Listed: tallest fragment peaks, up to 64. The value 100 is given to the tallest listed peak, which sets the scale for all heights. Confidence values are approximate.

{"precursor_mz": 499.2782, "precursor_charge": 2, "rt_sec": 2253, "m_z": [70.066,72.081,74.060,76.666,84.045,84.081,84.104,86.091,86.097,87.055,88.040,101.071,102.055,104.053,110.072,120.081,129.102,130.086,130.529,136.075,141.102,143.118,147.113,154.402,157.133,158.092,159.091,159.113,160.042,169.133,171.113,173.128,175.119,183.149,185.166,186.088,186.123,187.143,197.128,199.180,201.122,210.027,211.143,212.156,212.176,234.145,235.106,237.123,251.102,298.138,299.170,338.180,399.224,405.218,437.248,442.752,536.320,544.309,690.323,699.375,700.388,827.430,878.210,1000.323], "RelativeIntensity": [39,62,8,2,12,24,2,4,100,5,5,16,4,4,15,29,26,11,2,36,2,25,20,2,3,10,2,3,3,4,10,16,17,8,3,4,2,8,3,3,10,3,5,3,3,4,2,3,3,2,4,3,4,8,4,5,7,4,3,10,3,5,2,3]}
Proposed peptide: AVQYVVYR
Confidence: confident
Runners-up: none in contention
Molecular formula: C47H72N12O12
Matched intensity: 34%
Backbone bonds with an ion: 6 of 7
Residues the ladder does not order: A1-V2
Fragment matches: 72.08 immonium V, 84.05 immonium Q-NH3, 101.07 immonium Q, 136.08 immonium Y, 143.12 a2, 158.09 y1-NH3, 171.11 b2, 175.12 y1, 299.17 b3, 338.18 y2, 437.25 y3, 536.32 y4, 699.38 y5, 827.43 y6

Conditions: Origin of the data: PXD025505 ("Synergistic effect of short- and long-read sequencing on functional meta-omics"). The study compares short-read, long-read and hybrid metagenomic assemblies for gene and protein prediction. For one human fecal sample from a healthy volunteer, metatranscriptomic and metaproteomic data were used to check the metagenome-based protein predictions. The single metaproteomic run is searched against the predicted protein databases. Sample details: organism: human gut metagenome; material: feces; clinical group: healthy; extract: protein fraction from sequential DNA/RNA/protein extraction, in-gel tryptic digest. Digestion enzyme: trypsin. The spectra were recorded on Q Exactive HF.